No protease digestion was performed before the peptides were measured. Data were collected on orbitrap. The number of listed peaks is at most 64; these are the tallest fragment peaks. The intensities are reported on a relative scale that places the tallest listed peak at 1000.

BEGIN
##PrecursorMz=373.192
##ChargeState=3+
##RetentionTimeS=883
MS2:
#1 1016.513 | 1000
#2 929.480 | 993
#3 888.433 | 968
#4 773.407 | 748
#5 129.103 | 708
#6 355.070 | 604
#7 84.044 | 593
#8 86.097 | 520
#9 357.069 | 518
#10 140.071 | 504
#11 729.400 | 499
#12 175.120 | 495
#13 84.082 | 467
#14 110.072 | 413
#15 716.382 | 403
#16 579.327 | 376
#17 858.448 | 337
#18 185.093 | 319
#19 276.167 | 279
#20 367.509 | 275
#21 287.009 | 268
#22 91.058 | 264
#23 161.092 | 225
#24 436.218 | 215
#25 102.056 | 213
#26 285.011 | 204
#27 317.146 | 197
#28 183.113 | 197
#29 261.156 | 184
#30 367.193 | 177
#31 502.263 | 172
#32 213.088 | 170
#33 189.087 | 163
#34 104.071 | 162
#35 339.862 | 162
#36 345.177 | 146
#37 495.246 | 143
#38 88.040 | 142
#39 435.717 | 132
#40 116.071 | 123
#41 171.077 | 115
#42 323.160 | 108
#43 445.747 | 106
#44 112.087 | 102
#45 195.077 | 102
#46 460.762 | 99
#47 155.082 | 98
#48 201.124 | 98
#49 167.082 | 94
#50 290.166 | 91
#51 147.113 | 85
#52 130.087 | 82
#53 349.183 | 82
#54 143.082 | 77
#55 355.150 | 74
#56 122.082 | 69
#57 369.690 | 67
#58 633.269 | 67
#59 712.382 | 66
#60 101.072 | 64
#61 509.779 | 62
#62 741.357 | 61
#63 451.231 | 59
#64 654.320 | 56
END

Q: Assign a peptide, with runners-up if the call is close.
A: TSAEARPETR [99%]

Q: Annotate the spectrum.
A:
y9 1016.513
y8 929.480
immonium E-H2O 84.044
y6 729.400
y1 175.120
y7 858.448
y2 276.167
a2 161.092
immonium E 102.056
precursor-H2O+++ 367.193
y4 502.263
b2 189.087
b2-H2O 171.077
immonium R-NH3 112.087
y6-NH3 712.382